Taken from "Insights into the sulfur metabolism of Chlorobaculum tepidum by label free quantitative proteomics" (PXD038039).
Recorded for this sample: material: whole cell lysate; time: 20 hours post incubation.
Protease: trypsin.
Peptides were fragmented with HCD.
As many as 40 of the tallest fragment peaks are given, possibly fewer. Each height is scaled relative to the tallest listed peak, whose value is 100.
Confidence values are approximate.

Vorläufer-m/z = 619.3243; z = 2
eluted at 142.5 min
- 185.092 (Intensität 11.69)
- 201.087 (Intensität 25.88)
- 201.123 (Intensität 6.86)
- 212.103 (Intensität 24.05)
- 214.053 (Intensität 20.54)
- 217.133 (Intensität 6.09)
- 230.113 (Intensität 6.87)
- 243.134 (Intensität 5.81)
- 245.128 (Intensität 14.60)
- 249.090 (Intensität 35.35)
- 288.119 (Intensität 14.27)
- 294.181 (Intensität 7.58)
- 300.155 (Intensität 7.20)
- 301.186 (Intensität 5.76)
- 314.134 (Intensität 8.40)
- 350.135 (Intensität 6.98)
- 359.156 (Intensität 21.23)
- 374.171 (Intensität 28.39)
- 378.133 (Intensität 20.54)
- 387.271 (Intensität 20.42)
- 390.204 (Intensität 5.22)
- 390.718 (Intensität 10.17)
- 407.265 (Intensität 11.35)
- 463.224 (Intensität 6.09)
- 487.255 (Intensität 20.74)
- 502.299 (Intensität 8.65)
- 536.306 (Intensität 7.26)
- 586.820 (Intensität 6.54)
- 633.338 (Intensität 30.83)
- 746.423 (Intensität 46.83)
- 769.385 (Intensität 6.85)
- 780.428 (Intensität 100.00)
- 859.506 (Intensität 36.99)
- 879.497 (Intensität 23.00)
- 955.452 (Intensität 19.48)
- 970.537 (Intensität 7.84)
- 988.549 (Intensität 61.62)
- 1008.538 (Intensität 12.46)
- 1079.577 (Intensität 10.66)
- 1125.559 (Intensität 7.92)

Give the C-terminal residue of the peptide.
K, lysine.

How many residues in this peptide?
11 residues long.

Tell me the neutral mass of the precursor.
1236.634 Da, found by subtracting 1.00728 from the m/z and multiplying the difference by 2.

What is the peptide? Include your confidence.
#1 ASAEVPFELFK - 99%

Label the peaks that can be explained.
y2 (294.181), y3 (407.265), y4 (536.306), y6 (780.428), y6++ (390.718), y7 (879.497), y8 (1008.538), y9 (1079.577), b3 (230.113), b4 (359.156), b3-H2O (212.103), int. SAE (288.119), int. AEV (300.155), int. PFE (374.171), int. FEL (390.204), int. PFEL (487.255)
Probable second peptide in the scan: TM[Oxidation]ELLMDLVR, 2+, precursor 618.82. Ions: b2 (249.090), b3 (378.133), y3 (387.271), y4 (502.299), y5 (633.338), y6 (746.423), y7 (859.506), y8 (988.549)